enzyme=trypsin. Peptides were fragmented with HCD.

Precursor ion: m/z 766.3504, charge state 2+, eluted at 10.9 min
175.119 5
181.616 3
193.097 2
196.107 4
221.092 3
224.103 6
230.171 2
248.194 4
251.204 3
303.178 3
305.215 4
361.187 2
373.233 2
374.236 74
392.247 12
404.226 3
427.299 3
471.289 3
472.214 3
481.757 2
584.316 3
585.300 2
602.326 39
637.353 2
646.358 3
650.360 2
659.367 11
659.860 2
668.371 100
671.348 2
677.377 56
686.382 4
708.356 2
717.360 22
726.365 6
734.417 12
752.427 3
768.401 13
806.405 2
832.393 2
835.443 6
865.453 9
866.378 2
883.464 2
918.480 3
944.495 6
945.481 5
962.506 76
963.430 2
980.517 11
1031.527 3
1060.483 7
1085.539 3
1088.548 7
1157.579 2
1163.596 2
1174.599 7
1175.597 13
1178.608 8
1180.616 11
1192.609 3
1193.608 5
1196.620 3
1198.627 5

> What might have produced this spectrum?
[TMTpro]-S[Phospho]PPPS[Phospho]PTTQR, 0.99

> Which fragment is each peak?
* 175.12 = y1
* 303.18 = y2
* 404.23 = y3
* 602.33 = y5
* 866.38 = y7
* 963.43 = y8
* 1060.48 = y9
* 472.21 = b1
* 584.32 = y5-H2O
* 585.30 = y5-NH3
* 671.35 = y6-H3PO4
* 768.40 = y7-H3PO4
* 865.45 = y8-H3PO4
* 962.51 = y9-H3PO4
* 481.76 = y9-H3PO4²⁺
* 471.29 = b2-H3PO4
* 832.39 = b5-H3PO4
* 717.36 = parent-H3PO4²⁺
* 305.22 = tag ion

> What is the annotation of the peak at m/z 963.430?
At m/z 963.430 the ion is y8, which denotes the last 8 residues (PPSPTTQR), charge 1+.

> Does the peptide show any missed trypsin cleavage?
None.